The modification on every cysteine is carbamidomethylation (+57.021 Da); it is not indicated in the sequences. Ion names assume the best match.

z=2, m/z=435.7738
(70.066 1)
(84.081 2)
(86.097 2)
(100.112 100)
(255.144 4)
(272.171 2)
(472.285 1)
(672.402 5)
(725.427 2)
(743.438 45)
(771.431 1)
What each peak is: 70.066 -> P immonium; 84.081 -> K-NH3 immonium; 86.097 -> L/I immonium; 725.427 -> y7-NH3
Match: KPDIKAAK
Probability: 0.60
Not ruled out: none

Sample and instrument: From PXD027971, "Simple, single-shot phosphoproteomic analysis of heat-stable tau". The study covers Macaca mulatta and Rattus norvegicus. The sample: material: dorsolateral prefrontal cortex; time: 7 years of age; age group: young; extract: heat-stable fraction, total lysate (unenriched). enzyme=trypsin. Instrument of acquisition: Q Exactive.